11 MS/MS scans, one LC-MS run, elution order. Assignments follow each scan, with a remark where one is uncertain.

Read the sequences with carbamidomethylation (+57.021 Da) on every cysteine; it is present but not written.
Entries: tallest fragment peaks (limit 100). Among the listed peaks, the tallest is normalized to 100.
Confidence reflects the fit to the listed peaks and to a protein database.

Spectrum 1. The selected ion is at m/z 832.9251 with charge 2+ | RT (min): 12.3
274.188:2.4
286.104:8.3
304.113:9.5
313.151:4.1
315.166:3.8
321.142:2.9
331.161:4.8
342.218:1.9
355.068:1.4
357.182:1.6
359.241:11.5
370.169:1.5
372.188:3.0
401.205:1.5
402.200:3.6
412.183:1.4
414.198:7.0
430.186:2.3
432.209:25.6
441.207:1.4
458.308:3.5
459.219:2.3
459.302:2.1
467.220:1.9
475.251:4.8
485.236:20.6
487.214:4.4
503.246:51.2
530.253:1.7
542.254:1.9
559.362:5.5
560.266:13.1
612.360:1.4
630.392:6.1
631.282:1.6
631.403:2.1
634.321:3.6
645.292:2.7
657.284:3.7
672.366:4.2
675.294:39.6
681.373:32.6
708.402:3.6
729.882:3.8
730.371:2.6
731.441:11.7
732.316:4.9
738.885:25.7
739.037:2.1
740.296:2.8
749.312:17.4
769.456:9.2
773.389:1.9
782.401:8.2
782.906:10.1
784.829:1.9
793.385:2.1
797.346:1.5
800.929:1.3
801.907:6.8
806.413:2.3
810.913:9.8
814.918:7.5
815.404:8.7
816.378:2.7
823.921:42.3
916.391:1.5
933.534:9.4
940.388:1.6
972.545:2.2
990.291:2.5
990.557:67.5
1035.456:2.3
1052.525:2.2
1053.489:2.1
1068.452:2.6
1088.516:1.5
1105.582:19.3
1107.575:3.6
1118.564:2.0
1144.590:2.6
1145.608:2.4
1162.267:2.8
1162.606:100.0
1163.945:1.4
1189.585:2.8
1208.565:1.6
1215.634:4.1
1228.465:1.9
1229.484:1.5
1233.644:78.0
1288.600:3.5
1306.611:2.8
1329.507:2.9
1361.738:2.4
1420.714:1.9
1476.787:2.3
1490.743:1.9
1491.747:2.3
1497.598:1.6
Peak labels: y12 (1162.606) | y13 (1233.644) | y10 (990.557) | b5 (503.246) | parent-H2O++ (823.921) | b7 (675.294) | y14++ (681.373) | y15++ (738.885) | b4 (432.209) | b5-H2O (485.236) | y11 (1105.582) | b6 (560.266) | y7 (731.441) | y3 (359.241) | y16++ isotope (782.906) | b3 (304.113) | y9 (933.534) | b3-H2O (286.104) | y16++ (782.401) | b4-H2O (414.198) | y6 (630.392) | b8 (732.316) | int(SDK) (331.161) | a5 (475.251) | y14-H2O++ (672.366) | int(SDK-H2O) (313.151) | y13-H2O (1215.634) | int(DKA) (315.166) | y15-H2O++ (729.882) | b7-H2O (657.284) | int(SDKA) (402.200) | y4 (458.308) | b14-H2O (1288.600) | int(DKAG) (372.188) | b14 (1306.611) | b14-NH3++ (645.292) | y12-H2O (1144.590) | y15-NH3++ (730.371) | y14 (1361.738) | b11 (1035.456) | b16 isotope (1491.747) | y10-H2O (972.545) | b6-H2O (542.254) | y16-H2O++ (773.389) | b16 (1490.743)
Interpretation: TSDKAGDGTTTATVLAR (0.99)
Chemical formula: C67H117N21O28 | Explained intensity: 80% | Bond coverage: 13 of 16 | Neutral mass: 1663.836 Da | Order not fixed by the main ion series: A12-T13, L15-A16

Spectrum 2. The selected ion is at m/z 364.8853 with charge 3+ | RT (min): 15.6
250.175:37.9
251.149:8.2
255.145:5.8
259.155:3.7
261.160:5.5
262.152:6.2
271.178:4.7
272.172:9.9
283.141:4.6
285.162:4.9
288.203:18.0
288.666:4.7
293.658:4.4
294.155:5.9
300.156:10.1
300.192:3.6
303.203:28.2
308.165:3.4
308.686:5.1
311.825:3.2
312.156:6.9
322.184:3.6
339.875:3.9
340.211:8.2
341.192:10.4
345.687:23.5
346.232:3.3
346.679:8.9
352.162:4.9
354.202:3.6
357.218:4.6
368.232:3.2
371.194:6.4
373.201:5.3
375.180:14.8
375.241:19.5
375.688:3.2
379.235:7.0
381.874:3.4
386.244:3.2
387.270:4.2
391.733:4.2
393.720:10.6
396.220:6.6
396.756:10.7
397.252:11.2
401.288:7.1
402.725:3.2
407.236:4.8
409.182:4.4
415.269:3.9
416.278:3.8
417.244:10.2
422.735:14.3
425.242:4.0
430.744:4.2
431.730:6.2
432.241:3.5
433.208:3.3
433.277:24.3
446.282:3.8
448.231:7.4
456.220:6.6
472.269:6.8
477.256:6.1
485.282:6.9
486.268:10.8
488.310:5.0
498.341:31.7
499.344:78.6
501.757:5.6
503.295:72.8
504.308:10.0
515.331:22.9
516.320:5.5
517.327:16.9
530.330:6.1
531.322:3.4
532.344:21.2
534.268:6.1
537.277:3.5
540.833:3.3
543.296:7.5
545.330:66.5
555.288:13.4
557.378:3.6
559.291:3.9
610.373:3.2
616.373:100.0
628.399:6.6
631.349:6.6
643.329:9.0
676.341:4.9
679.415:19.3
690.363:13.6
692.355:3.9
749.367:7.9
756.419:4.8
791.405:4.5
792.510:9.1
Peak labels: y4 (433.277) | y5 (532.344) | y6 (679.415) | y7++ (396.756) | y7 (792.510) | y6++ (340.211) | b6-H2O (543.296) | b5-H2O (396.220) | b4-H2O (283.141) | y4-H2O (415.269) | y8++ (446.282)
Interpretation: GGSVLFVGTKK (0.90)
Chemical formula: C50H85N13O14 | Explained intensity: 11% | Bond coverage: 5 of 10 | Neutral mass: 1091.634 Da | Order not fixed by the main ion series: G1-S3, G8-K11
Apparently also in the isolation window: NKPHVNIGTIGHVDHGK, 5+, precursor 365.40. Ions: y3 (341.192) | y4 (456.220) | b4 (477.256) | y5 (555.288) | y7 (749.367)

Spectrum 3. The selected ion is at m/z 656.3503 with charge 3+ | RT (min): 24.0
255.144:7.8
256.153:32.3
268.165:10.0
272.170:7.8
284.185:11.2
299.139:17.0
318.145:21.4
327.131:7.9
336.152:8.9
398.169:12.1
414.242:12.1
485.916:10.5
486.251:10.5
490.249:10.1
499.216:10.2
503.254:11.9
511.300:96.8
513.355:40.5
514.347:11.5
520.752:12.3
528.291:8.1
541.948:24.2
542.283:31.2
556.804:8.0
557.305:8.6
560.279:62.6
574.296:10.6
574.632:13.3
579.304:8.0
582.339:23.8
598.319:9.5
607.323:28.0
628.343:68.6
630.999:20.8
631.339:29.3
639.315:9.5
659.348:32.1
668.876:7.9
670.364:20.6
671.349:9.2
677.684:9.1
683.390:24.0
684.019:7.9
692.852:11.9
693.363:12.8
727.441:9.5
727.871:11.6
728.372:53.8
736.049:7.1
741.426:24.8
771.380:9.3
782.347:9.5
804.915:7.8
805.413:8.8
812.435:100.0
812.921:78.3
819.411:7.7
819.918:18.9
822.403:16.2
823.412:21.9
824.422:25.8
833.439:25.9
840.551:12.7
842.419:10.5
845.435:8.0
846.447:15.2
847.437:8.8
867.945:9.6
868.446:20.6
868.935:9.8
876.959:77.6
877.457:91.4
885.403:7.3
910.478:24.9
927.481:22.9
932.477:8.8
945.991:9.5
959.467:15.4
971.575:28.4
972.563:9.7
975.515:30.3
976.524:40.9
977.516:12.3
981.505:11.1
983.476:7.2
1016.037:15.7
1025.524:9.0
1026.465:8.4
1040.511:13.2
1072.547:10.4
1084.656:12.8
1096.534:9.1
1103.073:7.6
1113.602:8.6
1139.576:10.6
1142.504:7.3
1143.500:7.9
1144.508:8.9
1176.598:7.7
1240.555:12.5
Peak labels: y16++ isotope (877.457) | y16++ (876.959) | y4 (513.355) | y8 (971.575) | y15++ (833.439) | y15-H2O++ (824.422) | y17++ (927.481) | y16-NH3++ (868.446) | y9 (1084.656) | y16-H2O++ (867.945) | y6 (727.441) | y14++ isotope (805.413) | y14++ (804.915)
Interpretation: LTSGGTDNHLMLVDLRPK (0.90)
Chemical formula: C84H143N25O27S | Explained intensity: 20% | Bond coverage: 8 of 17 | Neutral mass: 1966.029 Da | Order not fixed by the main ion series: G5-H9, M11-L12, V13-D14, L15-K18

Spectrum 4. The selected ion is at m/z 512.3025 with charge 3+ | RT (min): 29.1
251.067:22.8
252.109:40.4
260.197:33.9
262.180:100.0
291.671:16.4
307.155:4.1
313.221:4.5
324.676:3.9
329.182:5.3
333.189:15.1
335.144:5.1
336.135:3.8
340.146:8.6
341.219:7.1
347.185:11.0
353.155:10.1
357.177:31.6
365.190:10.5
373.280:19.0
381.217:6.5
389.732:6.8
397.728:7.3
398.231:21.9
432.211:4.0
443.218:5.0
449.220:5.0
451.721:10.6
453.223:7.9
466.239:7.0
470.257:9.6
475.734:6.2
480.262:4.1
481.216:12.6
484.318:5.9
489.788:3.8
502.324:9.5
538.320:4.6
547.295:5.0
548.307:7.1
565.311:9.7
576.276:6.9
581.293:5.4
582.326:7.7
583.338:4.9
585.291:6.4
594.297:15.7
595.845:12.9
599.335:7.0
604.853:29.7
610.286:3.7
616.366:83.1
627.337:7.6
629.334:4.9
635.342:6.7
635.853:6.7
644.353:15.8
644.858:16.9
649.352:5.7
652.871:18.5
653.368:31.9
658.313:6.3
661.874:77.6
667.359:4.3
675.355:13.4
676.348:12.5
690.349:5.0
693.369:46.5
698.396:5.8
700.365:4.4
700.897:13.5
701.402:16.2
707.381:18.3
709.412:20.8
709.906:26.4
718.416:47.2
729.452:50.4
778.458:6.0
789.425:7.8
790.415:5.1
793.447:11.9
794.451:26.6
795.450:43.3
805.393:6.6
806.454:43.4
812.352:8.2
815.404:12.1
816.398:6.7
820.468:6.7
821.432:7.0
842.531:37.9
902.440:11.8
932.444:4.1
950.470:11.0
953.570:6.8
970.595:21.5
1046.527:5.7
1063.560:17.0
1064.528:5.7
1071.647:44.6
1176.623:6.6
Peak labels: y5 (616.366) | y11++ (661.874) | y6 (729.452) | y12++ (718.416) | b6 (693.369) | y9 (1071.647) | b7 (806.454) | int(NH) (252.109) | y7 (842.531) | y2 (260.197) | y11-NH3++ (653.368) | int(INE) (357.177) | y10++ (604.853) | y12-NH3++ (709.906) | y8 (970.595) | y12-H2O++ (709.412) | y3 (373.280) | y11-H2O++ (652.871) | b6-H2O (675.355) | y10-H2O++ (595.845) | int(NHTQ) (481.216) | b6-NH3 (676.348) | b6++ (347.185) | int(INH) (365.190) | int(NHT) (353.155) | b5 (565.311) | y4 (502.324) | b7-NH3 (789.425) | int(LIN) (341.219) | int(INHT) (466.239) | y5-NH3 (599.335) | y8-NH3 (953.570) | a7 (778.458) | y4-H2O (484.318) | int(NHT-H2O) (335.144) | b5-H2O (547.295)
Interpretation: VINHTQLINELLK (0.99)
Chemical formula: C69H119N19O20 | Explained intensity: 56% | Bond coverage: 11 of 12 | Neutral mass: 1533.886 Da | Order not fixed by the main ion series: L12-K13

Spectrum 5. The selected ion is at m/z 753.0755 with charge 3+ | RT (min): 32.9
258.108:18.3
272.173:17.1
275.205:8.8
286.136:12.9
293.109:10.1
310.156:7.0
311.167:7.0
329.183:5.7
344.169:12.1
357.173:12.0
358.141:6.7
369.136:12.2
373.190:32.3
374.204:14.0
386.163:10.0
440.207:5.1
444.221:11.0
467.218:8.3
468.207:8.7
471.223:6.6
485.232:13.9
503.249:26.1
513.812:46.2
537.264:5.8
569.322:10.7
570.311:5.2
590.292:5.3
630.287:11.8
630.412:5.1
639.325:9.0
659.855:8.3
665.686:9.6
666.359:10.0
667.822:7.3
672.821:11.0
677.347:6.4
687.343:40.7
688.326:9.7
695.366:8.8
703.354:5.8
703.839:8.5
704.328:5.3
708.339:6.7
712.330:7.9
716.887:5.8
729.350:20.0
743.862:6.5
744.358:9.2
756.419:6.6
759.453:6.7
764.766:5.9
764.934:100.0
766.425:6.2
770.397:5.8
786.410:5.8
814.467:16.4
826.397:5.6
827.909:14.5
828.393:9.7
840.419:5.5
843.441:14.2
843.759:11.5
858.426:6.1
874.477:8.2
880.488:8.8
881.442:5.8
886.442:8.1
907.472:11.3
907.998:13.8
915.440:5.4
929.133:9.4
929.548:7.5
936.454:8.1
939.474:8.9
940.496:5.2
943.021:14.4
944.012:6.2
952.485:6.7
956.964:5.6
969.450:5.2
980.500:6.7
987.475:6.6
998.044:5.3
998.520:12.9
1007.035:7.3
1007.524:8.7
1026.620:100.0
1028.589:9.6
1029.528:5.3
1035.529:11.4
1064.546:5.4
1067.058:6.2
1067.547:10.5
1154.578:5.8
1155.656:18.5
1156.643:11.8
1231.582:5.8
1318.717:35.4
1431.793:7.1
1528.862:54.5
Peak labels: y13++ (764.934) | y9 (1026.620) | y13 (1528.862) | y9++ (513.812) | y11 (1318.717) | b3 (373.190) | int(PIYE) (503.249) | b7 (729.350) | y10 (1155.656) | int(AGE) (258.108) | y14++ (814.467) | y17++ (943.021) | int(PIY) (374.204) | int(GEV) (286.136) | y18-NH3++ (998.520) | int(AGEV) (357.173) | b6 (630.287) | b4 (444.221) | y10-H2O++ (569.322) | int(YE) (293.109) | int(QAGE) (386.163) | int(PGLEEL) (639.325) | b9 (939.474) | y2 (275.205) | y11++ (659.855) | b7-NH3 (712.330) | y8 (929.548) | y18++ (1007.035) | y12 (1431.793) | y6 (759.453) | y13-NH3++ (756.419) | b11 (1231.582) | b8 (826.397) | y18-H2O++ (998.044) | y5 (630.412)
Interpretation: MLQAGEVPIYEPGLEELIKK (0.99)
Chemical formula: C103H169N23O31S | Explained intensity: 55% | Bond coverage: 13 of 19 | Neutral mass: 2256.205 Da | Order not fixed by the main ion series: M1-L2, G5-E6, G13-L14, E16-I18

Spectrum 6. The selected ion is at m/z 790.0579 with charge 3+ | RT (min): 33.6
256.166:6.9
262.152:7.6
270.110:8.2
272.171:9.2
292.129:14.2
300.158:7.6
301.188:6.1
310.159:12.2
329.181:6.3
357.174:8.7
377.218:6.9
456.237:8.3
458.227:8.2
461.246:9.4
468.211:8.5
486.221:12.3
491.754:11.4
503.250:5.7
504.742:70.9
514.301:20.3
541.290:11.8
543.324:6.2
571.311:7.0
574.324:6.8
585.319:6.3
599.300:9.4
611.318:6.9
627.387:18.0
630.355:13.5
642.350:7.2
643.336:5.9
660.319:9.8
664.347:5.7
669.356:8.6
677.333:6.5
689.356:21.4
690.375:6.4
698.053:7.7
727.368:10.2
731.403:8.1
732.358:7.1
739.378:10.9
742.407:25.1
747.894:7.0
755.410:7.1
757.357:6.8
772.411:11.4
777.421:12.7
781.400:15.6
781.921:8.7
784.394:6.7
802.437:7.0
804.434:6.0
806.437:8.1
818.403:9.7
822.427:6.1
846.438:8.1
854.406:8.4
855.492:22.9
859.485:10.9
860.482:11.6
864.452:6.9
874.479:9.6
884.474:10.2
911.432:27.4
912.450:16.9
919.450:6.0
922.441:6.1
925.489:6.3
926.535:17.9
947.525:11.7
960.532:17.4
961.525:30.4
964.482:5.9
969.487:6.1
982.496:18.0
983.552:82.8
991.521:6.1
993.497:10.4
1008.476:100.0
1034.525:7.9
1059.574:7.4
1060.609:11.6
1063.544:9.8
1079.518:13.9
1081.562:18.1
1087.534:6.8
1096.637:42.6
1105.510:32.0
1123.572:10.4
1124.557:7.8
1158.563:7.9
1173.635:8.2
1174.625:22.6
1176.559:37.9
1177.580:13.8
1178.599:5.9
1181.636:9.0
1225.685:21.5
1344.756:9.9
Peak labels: y10 (1008.476) | y10++ (504.742) | y9 (911.432) | y11 (1079.518) | y7 (739.378) | b9 (884.474) | y8 (854.406) | int(PGD) (270.110) | b11-H2O (1158.563) | int(GLE) (300.158) | b7 (642.350) | y5 (611.318) | b3 (256.166) | parent-NH3+++ (784.394) | b6 (585.319) | y3 (301.188)
Interpretation: AALESLGLEYELAPGDGAFYGPK (0.99)
Chemical formula: C109H162N24O35 | Explained intensity: 23% | Bond coverage: 11 of 22 | Neutral mass: 2367.152 Da | Order not fixed by the main ion series: A1-L3, E4-L6, L8-E9, Y10-L12, G17-A18, F19-Y20, G21-K23

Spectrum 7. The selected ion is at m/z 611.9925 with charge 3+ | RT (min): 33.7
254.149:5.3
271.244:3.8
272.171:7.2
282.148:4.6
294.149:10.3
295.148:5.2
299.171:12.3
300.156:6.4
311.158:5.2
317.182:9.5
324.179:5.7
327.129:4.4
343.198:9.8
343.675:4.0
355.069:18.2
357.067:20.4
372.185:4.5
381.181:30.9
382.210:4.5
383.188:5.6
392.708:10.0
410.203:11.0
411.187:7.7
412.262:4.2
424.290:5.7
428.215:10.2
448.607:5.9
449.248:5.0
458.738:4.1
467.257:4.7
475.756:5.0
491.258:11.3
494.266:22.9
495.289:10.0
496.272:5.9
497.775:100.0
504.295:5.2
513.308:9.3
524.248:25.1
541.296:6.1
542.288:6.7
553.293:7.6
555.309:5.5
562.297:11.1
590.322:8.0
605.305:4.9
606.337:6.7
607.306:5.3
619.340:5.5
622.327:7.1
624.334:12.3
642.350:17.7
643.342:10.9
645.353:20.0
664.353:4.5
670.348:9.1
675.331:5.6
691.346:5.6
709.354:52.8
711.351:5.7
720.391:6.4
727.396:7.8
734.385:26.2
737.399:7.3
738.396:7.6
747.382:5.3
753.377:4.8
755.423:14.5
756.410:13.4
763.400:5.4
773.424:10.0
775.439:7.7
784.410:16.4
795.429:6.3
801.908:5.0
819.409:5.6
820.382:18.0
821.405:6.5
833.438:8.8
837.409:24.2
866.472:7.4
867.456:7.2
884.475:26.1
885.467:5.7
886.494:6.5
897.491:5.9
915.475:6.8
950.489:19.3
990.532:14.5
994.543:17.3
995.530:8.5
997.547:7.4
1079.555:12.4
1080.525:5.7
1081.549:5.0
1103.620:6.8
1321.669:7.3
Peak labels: y6 (709.354) | y3 (381.181) | b8 (884.475) | y7 (837.409) | y4 (494.266) | y8 (950.489) | y7-NH3 (820.382) | b6 (642.350) | b7 (755.423) | y9 (1079.555) | int(LQG) (299.171) | b6-H2O (624.334) | y7-H2O++ (410.203) | y2 (294.149) | int(QGLE) (428.215) | b5-H2O (495.289) | b3 (343.198) | y3-CH4SO (317.182) | b5 (513.308) | b7-NH3 (738.396) | b8-H2O (866.472) | b9 (997.547) | y11 (1321.669) | y13-H2O++ (737.399) | b8-NH3 (867.456) | y5 (622.327) | int(GLE) (300.156) | b5-NH3 (496.272) | y6-H2O (691.346) | y7-H2O (819.409) | b4-NH3 (383.188) | y14-NH3++ (801.908) | y8++ (475.756) | y5-NH3 (605.305) | int(GLE-H2O) (282.148) | b4-H2O (382.210)
Interpretation: TLQGLEIELQSQLSM[Oxidation]K (0.65); else TIQGLEIELQSQLSM[Oxidation]K (0.35)
The sequence fits with Ile and with Leu.
Neutral mass: 1832.956 Da

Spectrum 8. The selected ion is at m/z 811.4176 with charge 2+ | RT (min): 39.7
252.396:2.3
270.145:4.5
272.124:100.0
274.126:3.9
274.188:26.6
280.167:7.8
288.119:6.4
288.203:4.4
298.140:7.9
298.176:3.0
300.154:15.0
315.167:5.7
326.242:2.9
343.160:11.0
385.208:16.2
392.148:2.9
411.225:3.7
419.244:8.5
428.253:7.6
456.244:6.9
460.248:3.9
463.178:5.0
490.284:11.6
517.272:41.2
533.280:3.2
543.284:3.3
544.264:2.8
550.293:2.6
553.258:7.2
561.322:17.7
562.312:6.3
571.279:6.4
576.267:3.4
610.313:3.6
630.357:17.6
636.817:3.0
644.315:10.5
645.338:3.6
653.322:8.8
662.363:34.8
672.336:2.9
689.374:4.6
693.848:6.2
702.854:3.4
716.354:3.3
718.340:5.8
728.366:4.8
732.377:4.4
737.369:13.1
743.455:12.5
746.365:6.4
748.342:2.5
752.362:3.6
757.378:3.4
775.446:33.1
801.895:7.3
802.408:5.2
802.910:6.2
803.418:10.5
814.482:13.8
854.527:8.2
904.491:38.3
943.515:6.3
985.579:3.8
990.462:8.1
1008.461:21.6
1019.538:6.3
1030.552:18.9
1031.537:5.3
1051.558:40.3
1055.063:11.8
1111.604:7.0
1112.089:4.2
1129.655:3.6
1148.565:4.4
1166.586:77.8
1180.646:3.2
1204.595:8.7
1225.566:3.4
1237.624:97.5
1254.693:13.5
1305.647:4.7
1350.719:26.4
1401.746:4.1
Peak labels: b3 (272.124) | y11 (1237.624) | y10 (1166.586) | y9-H2O++ (517.272) | y9 (1051.558) | y8 (904.491) | y6 (662.363) | y7 (775.446) | y12 (1350.719) | y5 (561.322) | b4 (385.208) | int(IAD) (300.154) | y4 (490.284) | parent-NH3++ isotope (803.418) | y3 (419.244) | a5 (428.253) | b6-H2O (553.258) | b5 (456.244) | b6 (571.279) | parent-NH3++ (802.910) | b7 (718.340) | parent-H2O++ (802.408) | y2 (288.203) | y10-H2O (1148.565) | y11-H2O++ (610.313) | y6-NH3 (645.338) | int(DFE) (392.148)
Interpretation: DGVIADFEITAAMLR (0.99)
Chemical formula: C71H116N18O23S | Explained intensity: 62% | Bond coverage: 11 of 14 | Neutral mass: 1620.821 Da | Order not fixed by the main ion series: D1-V3, L14-R15
Apparently also in the isolation window: EGDDLHLDLPVTVSEALLGADVR, 3+, precursor 812.08. Ions: y2 (274.188) | y4 (460.248) | y6 (630.357) | y8 (814.482) | y9 (943.515) | b9 (1008.461) | y10 (1030.552)

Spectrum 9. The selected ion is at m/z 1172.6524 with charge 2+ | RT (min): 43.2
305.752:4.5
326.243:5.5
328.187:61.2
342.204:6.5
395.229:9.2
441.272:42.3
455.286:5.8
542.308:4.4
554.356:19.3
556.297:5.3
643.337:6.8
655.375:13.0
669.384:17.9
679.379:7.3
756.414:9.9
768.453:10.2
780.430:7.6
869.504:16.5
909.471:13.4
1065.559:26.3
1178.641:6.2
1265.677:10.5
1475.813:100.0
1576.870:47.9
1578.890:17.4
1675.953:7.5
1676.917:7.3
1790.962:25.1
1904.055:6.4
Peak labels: y15 (1475.813) | b3 (328.187) | y16 (1576.870) | b4 (441.272) | y11 (1065.559) | y18 (1790.962) | b5 (554.356) | b6 (669.384) | b8 (869.504) | y9 (909.471) | y13 (1265.677) | b7 (768.453) | y3 (395.229) | y8 (780.430) | y7 (679.379) | int(LLD) (342.204) | y19 (1904.055) | y12 (1178.641) | int(LLLD) (455.286) | int(VLL) (326.243)
Interpretation: DVLLLDVTPLSLGVETAGGVFTK (0.99)
Chemical formula: C107H178N24O34 | Explained intensity: 85% | Bond coverage: 13 of 22 | Neutral mass: 2343.290 Da | Order not fixed by the main ion series: D1-L3, P9-L10, G13-V14, A17-V20, F21-K23

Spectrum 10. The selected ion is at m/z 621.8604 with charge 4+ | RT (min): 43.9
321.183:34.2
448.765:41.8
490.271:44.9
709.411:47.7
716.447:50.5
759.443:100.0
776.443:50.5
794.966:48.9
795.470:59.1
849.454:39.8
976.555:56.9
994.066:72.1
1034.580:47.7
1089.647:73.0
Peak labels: y13++ (759.443) | y9 (1089.647) | b9 (795.470) | y8 (976.555) | y6 (776.443) | y14++ (794.966) | b10++ (448.765)
Interpretation: LSGKLPAGATATDLVLTVTQMLRK (0.90)
Chemical formula: C109H194N30O33S | Explained intensity: 56% | Bond coverage: 6 of 23 | Neutral mass: 2483.412 Da | Order not fixed by the main ion series: L1-A9, T12-V15, T17-V18, T19-K24

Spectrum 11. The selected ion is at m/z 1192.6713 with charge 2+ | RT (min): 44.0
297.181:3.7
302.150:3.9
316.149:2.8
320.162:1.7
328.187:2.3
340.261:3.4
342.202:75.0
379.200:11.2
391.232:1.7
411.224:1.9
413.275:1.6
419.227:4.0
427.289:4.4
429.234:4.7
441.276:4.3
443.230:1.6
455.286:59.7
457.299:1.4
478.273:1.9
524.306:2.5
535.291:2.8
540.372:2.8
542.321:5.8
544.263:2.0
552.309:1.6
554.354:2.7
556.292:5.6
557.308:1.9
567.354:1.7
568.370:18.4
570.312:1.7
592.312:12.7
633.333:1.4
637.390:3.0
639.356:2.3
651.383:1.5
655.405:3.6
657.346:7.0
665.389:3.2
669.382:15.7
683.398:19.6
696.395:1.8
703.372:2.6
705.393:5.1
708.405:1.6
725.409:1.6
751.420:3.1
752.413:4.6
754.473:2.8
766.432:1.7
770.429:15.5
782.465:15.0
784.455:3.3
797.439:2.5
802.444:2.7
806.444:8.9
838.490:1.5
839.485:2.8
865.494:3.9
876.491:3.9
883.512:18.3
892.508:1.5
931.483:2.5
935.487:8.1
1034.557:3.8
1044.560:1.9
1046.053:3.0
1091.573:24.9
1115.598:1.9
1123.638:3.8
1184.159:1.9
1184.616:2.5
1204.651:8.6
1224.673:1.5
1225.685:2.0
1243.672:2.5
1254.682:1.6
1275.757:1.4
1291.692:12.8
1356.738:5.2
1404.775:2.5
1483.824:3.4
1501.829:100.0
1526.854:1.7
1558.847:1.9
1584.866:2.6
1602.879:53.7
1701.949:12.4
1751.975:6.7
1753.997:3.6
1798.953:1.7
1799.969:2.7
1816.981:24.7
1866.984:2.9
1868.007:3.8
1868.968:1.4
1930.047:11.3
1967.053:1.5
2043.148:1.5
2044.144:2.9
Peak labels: y15 (1501.829) | b3 (342.202) | b4 (455.286) | y16 (1602.879) | y11 (1091.573) | y18 (1816.981) | b6 (683.398) | b5 (568.370) | b8 (883.512) | b7 (782.465) | y13 (1291.692) | y6 (592.312) | y17 (1701.949) | y19 (1930.047) | y3 (379.200) | y8 (806.444) | y12 (1204.651) | y9 (935.487) | y7 (705.393) | int(LDVT) (429.234) | a4 (427.289) | b8-H2O (865.494) | y10 (1034.557) | a6 (655.405) | y15-H2O (1483.824) | int(ILL) (340.261) | b6-H2O (665.389) | y15++ (751.420) | y20 isotope (2044.144) | a7 (754.473) | a5 (540.372) | int(DVT) (316.149) | y5 (535.291) | y18-H2O isotope (1799.969) | y16-H2O (1584.866) | y14 (1404.775) | int(LDV) (328.187) | parent-NH3++ (1184.159) | y4 (478.273) | int(PLSLGV) (567.354) | y18-H2O (1798.953) | y20 (2043.148) | b12-H2O (1275.757)
Interpretation: DILLLDVTPLSLGVETLGGVMTK (0.99)
Chemical formula: C107H186N24O34S | Explained intensity: 76% | Bond coverage: 18 of 22 | Neutral mass: 2383.328 Da | Order not fixed by the main ion series: D1-L3, M21-K23

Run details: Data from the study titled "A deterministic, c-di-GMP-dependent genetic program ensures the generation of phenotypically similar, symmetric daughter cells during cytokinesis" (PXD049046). In terms of species, the sample is from Myxococcus xanthus. The study asks how the diguanylate cyclase DmxA is recruited to the cell division site in Myxococcus xanthus and how its cytokinesis-timed c-di-GMP burst yields phenotypically similar daughter cells. Proximity labelling with miniTurbo-tagged baits (DmxA, FtsK) versus an sfGFP-miniTurbo control was used in cephalexin-treated cells to find divisome partners. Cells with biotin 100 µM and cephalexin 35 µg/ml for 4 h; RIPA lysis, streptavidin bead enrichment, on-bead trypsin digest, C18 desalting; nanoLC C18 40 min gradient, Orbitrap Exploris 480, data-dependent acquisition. The sample: material: cells; treatment: biotin 100 µM and cephalexin 35 µg/ml; time: 4 h; medium: 1% CTT liquid medium; extract: streptavidin enrichment of biotinylated proteins, on-bead tryptic digest. The proteins had been digested by trypsin. Note that the data were acquired on Orbitrap Exploris 480 with HCD fragmentation.